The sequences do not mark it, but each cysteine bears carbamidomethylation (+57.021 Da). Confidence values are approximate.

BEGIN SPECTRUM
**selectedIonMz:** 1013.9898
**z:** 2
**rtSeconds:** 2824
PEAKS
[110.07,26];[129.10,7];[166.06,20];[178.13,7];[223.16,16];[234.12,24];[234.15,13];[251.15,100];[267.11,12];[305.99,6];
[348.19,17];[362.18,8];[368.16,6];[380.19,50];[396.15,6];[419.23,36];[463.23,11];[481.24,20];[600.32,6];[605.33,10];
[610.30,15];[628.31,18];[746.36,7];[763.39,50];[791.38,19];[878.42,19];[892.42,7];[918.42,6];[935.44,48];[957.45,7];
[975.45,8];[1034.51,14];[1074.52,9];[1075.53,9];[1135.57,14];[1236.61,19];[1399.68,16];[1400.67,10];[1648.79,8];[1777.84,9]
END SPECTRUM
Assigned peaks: 234.15: y2 +SK, 348.19: y3 +N, 419.23: y4 +A, 605.33: y6 +SV, 763.39: y8 +GT, 878.42: y9 +N[+0.9840], 935.44: y10 +G, 1034.51: y11 +V, 1135.57: y12 +T, 1236.61: y13 +T, 1399.68: y14 +Y, 957.45: y18^2, 251.15: b2 +LH, 380.19: b3 +E, 481.24: b4 +T, 628.31: b5 +F, 791.38: b6 +Y, 892.42: b7 +T, 129.10: y1-H2O, 746.36: y8-NH3, 918.42: y10-NH3, 362.18: b3-H2O, 463.23: b4-H2O, 610.30: b5-H2O, 975.45: b8-H2O, 1074.52: b9-H2O, 223.16: a2, 600.32: a5, 267.11: internal-HE, 368.16: internal-HET, 110.07: imm(H), 1075.53: b9-H2O+i
Shortlist:
  LHETFYTTVGN[+0.9840]GTSVANSK (0.98)
PTMs: deamidation on N11
Bonds covered: 15 of 18
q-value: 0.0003
Protein's organism: Clostridioides difficile
Precursor neutral mass: 2025.965 Da

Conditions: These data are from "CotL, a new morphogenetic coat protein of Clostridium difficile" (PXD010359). Sample origin: Clostridioides difficile 630. Digestion protease: trypsin. Acquired on Q Exactive HF with HCD.